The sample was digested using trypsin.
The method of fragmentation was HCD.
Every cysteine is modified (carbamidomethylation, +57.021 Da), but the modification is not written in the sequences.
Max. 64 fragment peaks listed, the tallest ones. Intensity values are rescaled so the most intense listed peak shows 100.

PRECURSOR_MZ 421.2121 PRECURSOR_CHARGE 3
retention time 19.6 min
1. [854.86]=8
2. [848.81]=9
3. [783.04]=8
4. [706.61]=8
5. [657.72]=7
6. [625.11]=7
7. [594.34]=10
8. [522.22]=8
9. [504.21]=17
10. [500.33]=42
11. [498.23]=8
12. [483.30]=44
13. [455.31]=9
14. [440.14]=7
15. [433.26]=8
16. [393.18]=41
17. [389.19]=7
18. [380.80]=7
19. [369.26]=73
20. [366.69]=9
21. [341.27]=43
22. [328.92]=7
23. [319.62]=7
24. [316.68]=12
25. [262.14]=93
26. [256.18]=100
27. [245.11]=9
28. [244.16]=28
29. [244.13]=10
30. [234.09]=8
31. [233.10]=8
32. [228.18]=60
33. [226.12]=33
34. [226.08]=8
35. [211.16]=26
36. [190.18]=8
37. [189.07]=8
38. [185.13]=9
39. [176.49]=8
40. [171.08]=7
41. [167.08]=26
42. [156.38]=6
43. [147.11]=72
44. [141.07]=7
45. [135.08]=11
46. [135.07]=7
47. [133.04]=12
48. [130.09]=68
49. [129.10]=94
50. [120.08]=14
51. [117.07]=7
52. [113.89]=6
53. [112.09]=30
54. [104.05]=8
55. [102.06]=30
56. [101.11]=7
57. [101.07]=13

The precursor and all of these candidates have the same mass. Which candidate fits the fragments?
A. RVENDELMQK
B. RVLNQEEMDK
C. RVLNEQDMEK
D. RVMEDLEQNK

B = RVLNQEEMDK. For the b and y ions, the match counts are 2 for A, 7 for B, 5 for C and 2 for D.

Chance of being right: 0.99
Ions assigned: 147.11 y1; 262.14 y2; 393.18 y3; 522.22 y4; 256.18 b2; 369.26 b3; 483.30 b4; 129.10 y1-H2O; 130.09 y1-NH3; 244.13 y2-H2O; 245.11 y2-NH3; 504.21 y4-H2O; 120.08 b2-NH3²⁺; 594.34 b5-NH3; 228.18 a2; 341.27 a3; 455.31 a4; 101.07 Imm-Q; 101.11 Imm-K; 102.06 Imm-E; 104.05 Imm-M; 112.09 Imm-R-NH3